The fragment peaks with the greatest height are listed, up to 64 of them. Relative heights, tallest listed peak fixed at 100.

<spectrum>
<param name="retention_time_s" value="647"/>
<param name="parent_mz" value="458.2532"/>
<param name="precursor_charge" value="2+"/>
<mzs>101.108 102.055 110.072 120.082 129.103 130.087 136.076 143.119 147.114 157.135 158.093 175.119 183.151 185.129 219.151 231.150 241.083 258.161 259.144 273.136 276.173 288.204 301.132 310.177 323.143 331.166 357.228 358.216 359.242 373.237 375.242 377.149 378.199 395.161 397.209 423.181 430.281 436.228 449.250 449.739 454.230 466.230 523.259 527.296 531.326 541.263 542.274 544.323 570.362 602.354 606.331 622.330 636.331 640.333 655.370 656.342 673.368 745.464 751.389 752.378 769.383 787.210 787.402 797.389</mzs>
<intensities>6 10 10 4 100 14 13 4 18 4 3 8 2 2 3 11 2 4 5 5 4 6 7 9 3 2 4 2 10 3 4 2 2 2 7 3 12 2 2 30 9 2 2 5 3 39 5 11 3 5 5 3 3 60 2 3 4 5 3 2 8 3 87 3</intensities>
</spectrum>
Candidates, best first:
- KFVSGSYK (0.99)
Chemical formula: C43H66N10O12; Monoisotopic mass: 914.4862 Da; Precursor error: +6.2 ppm; Explained intensity: 73%; Cleavages seen: 7 of 7; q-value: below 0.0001
Assignments: 101.108 -> a1, 120.082 -> imm. F, 129.103 -> y1-H2O, 130.087 -> y1-NH3, 136.076 -> imm. Y, 147.114 -> y1, 258.161 -> b2-H2O, 259.144 -> b2-NH3, 276.173 -> b2, 310.177 -> y2, 331.166 -> int VSGS, 357.228 -> b3-H2O, 358.216 -> b3-NH3, 375.242 -> b3, 395.161 -> int SGSY, 397.209 -> y3, 436.228 -> y4-H2O, 449.250 -> prec-H2O++, 449.739 -> prec-NH3++, 454.230 -> y4, 523.259 -> y5-H2O, 541.263 -> y5, 606.331 -> b6, 622.330 -> y6-H2O, 640.333 -> y6, 751.389 -> b7-H2O, 769.383 -> b7, 787.402 -> y7
Looks chimeric with: KKALEEENAALR, 3+, precursor 457.93. Ions: 175.119 -> y1, 288.204 -> y2, 359.242 -> y3, 430.281 -> y4, 544.323 -> y5, 570.362 -> b5, 673.368 -> y6

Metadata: The sample: material: cells; genotype: wild type; treatment: electron donor: methanol; dose: 20 mM; medium: sulfate basal medium with cobalt and vitamin B12; time: mid-exponential phase. Digested with trypsin. The measurements used Orbitrap Exploris 480 as the mass spectrometer and HCD for fragmentation.